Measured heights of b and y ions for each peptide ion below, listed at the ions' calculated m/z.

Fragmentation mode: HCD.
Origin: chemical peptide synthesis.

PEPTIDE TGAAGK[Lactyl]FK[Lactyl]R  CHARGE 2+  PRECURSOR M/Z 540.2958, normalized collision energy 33
<peaks>
159.076 ... 54 "b2"
175.119 ... 18 "y1"
230.114 ... 51 "b3"
301.151 ... 5 "b4"
358.172 ... 1 "b5"
361.713 ... 5 "y4²⁺"
375.235 ... 12 "y2"
390.224 ... 7 "y5²⁺"
425.743 ... 9 "y6²⁺"
461.261 ... 2 "y7²⁺"
489.772 ... 1 "y8²⁺"
522.303 ... 42 "y3"
558.288 ... 1 "b6"
722.420 ... 18 "y4"
779.441 ... 100 "y5"
850.478 ... 74 "y6"
905.473 ... 1 "b8"
921.515 ... 24 "y7"
978.537 ... 17 "y8"
</peaks>

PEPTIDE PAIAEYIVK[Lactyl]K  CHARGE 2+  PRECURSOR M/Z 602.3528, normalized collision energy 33
<peaks>
147.113 ... 100 "y1"
169.097 ... 79 "b2"
282.181 ... 25 "b3"
347.229 ... 65 "y2"
446.297 ... 15 "y3"
482.261 ... 11 "b5"
559.381 ... 12 "y4"
645.324 ... 16 "b6"
722.445 ... 12 "y5"
851.487 ... 16 "y6"
857.477 ... 9 "b8"
922.524 ... 26 "y7"
1035.609 ... 24 "y8"
1106.646 ... 11 "y9"
</peaks>

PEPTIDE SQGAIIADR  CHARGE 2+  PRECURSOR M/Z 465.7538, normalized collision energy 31
<peaks>
175.119 ... 28 "y1"
216.098 ... 37 "b2"
273.119 ... 14 "b3"
290.146 ... 5 "y2"
294.179 ... 1 "y5²⁺"
344.156 ... 10 "b4"
361.183 ... 13 "y3"
422.238 ... 45 "y8²⁺"
457.241 ... 14 "b5"
474.267 ... 34 "y4"
570.325 ... 1 "b6"
587.351 ... 23 "y5"
658.388 ... 14 "y6"
715.410 ... 100 "y7"
843.468 ... 1 "y8"
</peaks>

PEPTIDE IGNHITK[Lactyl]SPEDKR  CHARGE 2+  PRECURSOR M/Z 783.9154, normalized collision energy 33
<peaks>
175.119 ... 30 "y1"
303.214 ... 90 "y2"
535.299 ... 38 "b5"
727.373 ... 27 "y12²⁺"
1032.532 ... 100 "y8"
1145.616 ... 33 "y9"
</peaks>

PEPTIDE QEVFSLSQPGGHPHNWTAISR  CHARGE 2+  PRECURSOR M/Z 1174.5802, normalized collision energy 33
<peaks>
175.119 ... 22 "y1"
258.108 ... 28 "b2"
262.151 ... 11 "y2"
357.177 ... 22 "b3"
715.358 ... 29 "y13²⁺"
847.442 ... 18 "y7"
1046.030 ... 15 "y19²⁺"
1081.554 ... 99 "y9"
1332.656 ... 16 "y12"
1429.708 ... 100 "y13"
1557.767 ... 15 "y14"
</peaks>

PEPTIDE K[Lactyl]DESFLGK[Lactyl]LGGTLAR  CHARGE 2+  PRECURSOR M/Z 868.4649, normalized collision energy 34
<peaks>
175.119 ... 54 "y1"
316.150 ... 39 "b2"
445.193 ... 9 "b3"
574.331 ... 50 "y6"
687.415 ... 39 "y7"
887.531 ... 11 "y8"
944.552 ... 100 "y9"
1057.636 ... 58 "y10"
1204.705 ... 27 "y11"
1291.737 ... 32 "y12"
1420.779 ... 12 "y13"
</peaks>

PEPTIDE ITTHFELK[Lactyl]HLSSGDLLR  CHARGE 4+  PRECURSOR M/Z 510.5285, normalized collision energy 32
<peaks>
144.605 ... 1 "y2²⁺"
175.119 ... 41 "y1"
201.147 ... 1 "y3²⁺"
215.139 ... 19 "b2"
288.203 ... 25 "y2"
330.687 ... 1 "y6²⁺"
365.182 ... 1 "b6²⁺"
393.877 ... 5 "b9³⁺"
401.287 ... 32 "y3"
430.745 ... 2 "y8²⁺"
453.246 ... 4 "b4"
460.582 ... 1 "b11³⁺"
489.593 ... 1 "b12³⁺"
499.275 ... 22 "y9²⁺"
516.314 ... 8 "y4"
529.623 ... 2 "y13³⁺"
573.336 ... 20 "y5"
575.309 ... 57 "y14³⁺"
590.311 ... 20 "b9²⁺"
599.333 ... 13 "y10²⁺"
600.314 ... 4 "b5"
608.992 ... 22 "y15³⁺"
622.332 ... 5 "b16³⁺"
642.674 ... 69 "y16³⁺"
646.854 ... 6 "b10²⁺"
655.875 ... 11 "y11²⁺"
660.367 ... 32 "y6"
690.370 ... 2 "b11²⁺"
720.396 ... 11 "y12²⁺"
729.357 ... 10 "b6"
733.886 ... 1 "b12²⁺"
747.400 ... 100 "y7"
762.396 ... 2 "b13²⁺"
793.930 ... 48 "y13²⁺"
819.910 ... 5 "b14²⁺"
860.484 ... 44 "y8"
862.460 ... 23 "y14²⁺"
876.452 ... 1 "b15²⁺"
912.984 ... 1 "y15²⁺"
963.508 ... 1 "y16²⁺"
997.543 ... 18 "y9"
1042.557 ... 2 "b8"
1179.616 ... 1 "b9"
1197.659 ... 2 "y10"
1310.743 ... 2 "y11"
1439.785 ... 1 "y12"
</peaks>

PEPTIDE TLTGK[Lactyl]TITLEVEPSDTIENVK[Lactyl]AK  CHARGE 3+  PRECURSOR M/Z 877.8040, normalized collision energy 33
<peaks>
147.113 ... 17 "y1"
215.139 ... 28 "b2"
218.150 ... 11 "y2"
316.187 ... 6 "b3"
418.266 ... 36 "y3"
517.334 ... 14 "y4"
573.324 ... 16 "b5"
631.377 ... 25 "y5"
637.335 ... 47 "y11²⁺"
674.372 ... 10 "b6"
760.420 ... 56 "y6"
787.456 ... 12 "b7"
873.504 ... 24 "y7"
888.504 ... 12 "b8"
974.552 ... 21 "y8"
1001.588 ... 7 "b9"
1089.579 ... 21 "y9"
1130.630 ... 13 "b10"
1158.613 ... 4 "y20²⁺"
1176.611 ... 26 "y10"
1273.663 ... 100 "y11"
1402.706 ... 11 "y12"
</peaks>

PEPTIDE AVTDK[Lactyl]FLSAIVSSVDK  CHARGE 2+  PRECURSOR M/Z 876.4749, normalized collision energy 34
<peaks>
147.113 ... 10 "y1"
171.113 ... 42 "b2"
262.140 ... 32 "y2"
272.160 ... 32 "b3"
361.208 ... 15 "y3"
387.187 ... 13 "b4"
448.240 ... 25 "y4"
535.272 ... 77 "y5"
583.327 ... 1 "y11²⁺"
587.304 ... 14 "b5"
609.342 ... 1 "b11²⁺"
634.341 ... 54 "y6"
683.385 ... 1 "y12²⁺"
734.372 ... 10 "b6"
747.425 ... 27 "y7"
818.462 ... 34 "y8"
847.456 ... 6 "b7"
905.494 ... 100 "y9"
934.488 ... 2 "b8"
1005.525 ... 2 "b9"
1018.578 ... 88 "y10"
1118.609 ... 2 "b10"
1165.646 ... 83 "y11"
1365.762 ... 14 "y12"
1480.789 ... 11 "y13"
1581.837 ... 9 "y14"
</peaks>